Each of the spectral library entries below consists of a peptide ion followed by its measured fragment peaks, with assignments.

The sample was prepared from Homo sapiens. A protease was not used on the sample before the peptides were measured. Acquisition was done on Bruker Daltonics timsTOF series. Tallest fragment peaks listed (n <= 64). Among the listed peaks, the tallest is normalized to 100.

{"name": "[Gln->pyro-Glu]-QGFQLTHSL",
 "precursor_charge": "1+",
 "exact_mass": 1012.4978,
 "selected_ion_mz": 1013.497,
 "ms2": [[225.093, 7, "int(HS)"], [316.120, 5, "b3"], [333.150, 14, "int(GFQ)"], [338.176, 11, "y3-H2O"], [356.188, 46, "y3"], [383.152, 6], [400.163, 9], [410.216, 7], [416.188, 11, "a4"], [431.201, 7], [439.223, 12, "y4-H2O"], [444.184, 48, "b4"], [457.235, 59, "y4"], [462.173, 6], [464.168, 7], [481.236, 6], [483.204, 6], [484.194, 10], [499.246, 19], [502.209, 11], [523.262, 6], [529.273, 8, "a5"], [544.184, 11], [556.269, 5], [557.265, 32, "b5"], [570.311, 26, "y5"], [585.259, 9], [587.263, 18], [590.267, 11], [595.254, 11], [597.283, 7], [605.217, 7], [608.227, 8], [612.329, 6], [614.328, 9], [623.284, 10], [640.305, 35, "b6-H2O"], [658.311, 71, "b6"], [677.295, 7], [680.358, 10, "y6-H2O"], [695.304, 12], [698.378, 8, "y6"], [702.323, 7], [713.307, 6], [715.329, 5], [721.311, 5], [749.369, 15], [751.335, 5], [767.376, 38, "a7"], [777.367, 39, "b7-H2O"], [792.400, 8], [795.371, 100, "b7"], [798.321, 7], [850.352, 7], [854.414, 24, "a8"], [864.396, 17, "b8-H2O"], [882.405, 68, "b8"], [898.365, 5], [900.424, 16], [931.512, 9], [951.457, 8], [968.476, 10], [978.480, 10], [995.481, 66, "parent-H2O"]]}
Conf.: 99%

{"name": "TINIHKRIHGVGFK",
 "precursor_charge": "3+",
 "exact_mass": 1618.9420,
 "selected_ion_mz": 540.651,
 "ms2": [[294.165, 2], [323.164, 1], [329.180, 2, "b3"], [351.188, 2, "y3"], [450.274, 1, "y4"], [508.292, 3], [521.311, 3, "y9²⁺"], [526.305, 2], [534.981, 4, "parent-NH3³⁺"], [535.643, 3], [537.043, 1], [537.250, 1], [557.829, 1], [590.850, 2], [592.338, 3], [612.337, 2], [615.855, 2], [616.356, 2], [634.339, 1], [644.346, 3, "y6"], [651.374, 2], [674.688, 1], [675.370, 1], [694.397, 2], [725.418, 1], [728.912, 2, "b13-NH3²⁺"], [737.422, 5, "b13²⁺"], [746.406, 2], [756.900, 1], [757.456, 3, "y7"], [759.918, 2], [762.469, 3], [765.432, 3], [768.416, 2], [795.427, 1], [829.482, 2], [842.512, 1], [911.471, 1], [913.549, 3, "y8"], [922.369, 1], [1004.584, 1], [1027.622, 3], [1041.627, 3, "y9"], [1054.603, 1], [1085.648, 3], [1178.680, 19, "y10"], [1259.691, 4], [1269.746, 6, "b11"], [1291.755, 13, "y11"], [1326.736, 6, "b12"], [1370.771, 2], [1388.792, 9, "y12-NH3"], [1405.806, 100, "y12"], [1410.814, 2], [1416.772, 4], [1428.759, 2], [1445.844, 5], [1518.924, 8, "y13"], [1519.832, 2], [1585.844, 4], [1601.924, 8], [1619.931, 91, "parent"], [1624.003, 4], [1886.030, 4]]}
Conf.: 99%